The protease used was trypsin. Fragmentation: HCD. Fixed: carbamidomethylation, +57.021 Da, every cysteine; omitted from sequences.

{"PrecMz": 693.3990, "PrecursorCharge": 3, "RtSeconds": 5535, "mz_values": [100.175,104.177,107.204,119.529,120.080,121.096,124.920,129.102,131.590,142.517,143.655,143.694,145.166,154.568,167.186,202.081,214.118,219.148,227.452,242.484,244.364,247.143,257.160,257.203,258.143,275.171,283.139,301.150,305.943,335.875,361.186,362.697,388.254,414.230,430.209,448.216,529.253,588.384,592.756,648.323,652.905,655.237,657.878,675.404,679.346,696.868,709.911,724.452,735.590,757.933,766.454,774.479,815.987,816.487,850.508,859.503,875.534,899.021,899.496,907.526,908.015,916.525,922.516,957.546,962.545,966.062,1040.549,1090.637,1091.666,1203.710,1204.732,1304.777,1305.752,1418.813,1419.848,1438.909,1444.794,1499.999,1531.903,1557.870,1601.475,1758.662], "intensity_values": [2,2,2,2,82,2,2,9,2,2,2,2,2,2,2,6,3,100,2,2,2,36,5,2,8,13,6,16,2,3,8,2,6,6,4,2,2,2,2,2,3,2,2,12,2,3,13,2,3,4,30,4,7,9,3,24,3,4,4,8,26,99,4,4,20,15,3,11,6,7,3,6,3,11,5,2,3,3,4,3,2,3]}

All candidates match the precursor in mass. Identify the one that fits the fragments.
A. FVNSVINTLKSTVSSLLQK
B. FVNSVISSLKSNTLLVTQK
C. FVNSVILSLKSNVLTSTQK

A.

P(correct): 99%
Explained peaks: [(275.17, "y2"), (388.25, "y3"), (675.40, "y6"), (774.48, "y7"), (962.55, "y9"), (1090.64, "y10"), (1203.71, "y11"), (1304.78, "y12"), (1418.81, "y13"), (709.91, "y13++"), (1531.90, "y14"), (766.45, "y14++"), (815.99, "y15++"), (859.50, "y16++"), (916.53, "y17++"), (966.06, "y18++"), (247.14, "b2"), (361.19, "b3"), (448.22, "b4"), (129.10, "y1-H2O"), (257.16, "y2-H2O"), (258.14, "y2-NH3"), (757.93, "y14-NH3++"), (850.51, "y16-H2O++"), (907.53, "y17-H2O++"), (908.02, "y17-NH3++"), (430.21, "b4-H2O"), (957.55, "b18-H2O++"), (219.15, "a2"), (202.08, "internal NS"), (214.12, "internal VN"), (283.14, "internal VNS-H2O"), (301.15, "internal VNS"), (414.23, "internal NSVI"), (120.08, "imm. F"), (816.49, "y15++ 13C")]